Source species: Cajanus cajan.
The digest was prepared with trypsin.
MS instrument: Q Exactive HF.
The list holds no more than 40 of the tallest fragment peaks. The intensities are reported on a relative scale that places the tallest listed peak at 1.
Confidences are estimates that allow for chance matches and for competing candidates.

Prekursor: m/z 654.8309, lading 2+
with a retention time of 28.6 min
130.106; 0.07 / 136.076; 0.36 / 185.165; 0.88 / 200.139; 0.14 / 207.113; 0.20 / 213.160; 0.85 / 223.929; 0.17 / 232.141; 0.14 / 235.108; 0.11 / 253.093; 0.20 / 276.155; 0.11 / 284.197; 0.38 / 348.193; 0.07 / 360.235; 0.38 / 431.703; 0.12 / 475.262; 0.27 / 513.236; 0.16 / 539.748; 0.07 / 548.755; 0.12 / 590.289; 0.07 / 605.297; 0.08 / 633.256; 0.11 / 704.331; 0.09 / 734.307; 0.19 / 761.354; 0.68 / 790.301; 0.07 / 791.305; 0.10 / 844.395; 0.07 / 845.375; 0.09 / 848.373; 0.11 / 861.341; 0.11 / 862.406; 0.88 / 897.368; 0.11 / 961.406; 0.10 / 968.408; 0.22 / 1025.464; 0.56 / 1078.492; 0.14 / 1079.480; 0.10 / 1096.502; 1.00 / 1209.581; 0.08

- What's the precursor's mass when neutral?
  Multiplying (m/z − 1.00728) by 2 gives a neutral mass of 1307.647 Da.

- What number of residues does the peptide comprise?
  The peptide is 12 residues long.

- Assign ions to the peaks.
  [(360.235, "y3"), (475.262, "y4"), (590.289, "y5"), (704.331, "y6"), (761.354, "y7"), (862.406, "y8"), (431.703, "y8++"), (1025.464, "y9"), (513.236, "y9++"), (1096.502, "y10"), (548.755, "y10++"), (1209.581, "y11"), (605.297, "y11++"), (213.160, "b2"), (284.197, "b3"), (844.395, "y8-H2O"), (845.375, "y8-NH3"), (1078.492, "y10-H2O"), (1079.480, "y10-NH3"), (539.748, "y10-H2O++"), (185.165, "a2"), (207.113, "internal AY-CO"), (235.108, "internal AY"), (348.193, "internal LAY"), (136.076, "imm. Y")]

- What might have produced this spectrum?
  VLAYTGNDDGRK (confidence 99%)

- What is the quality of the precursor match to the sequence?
  Since the calculated m/z is 654.8308, the error works out to +0.2 ppm.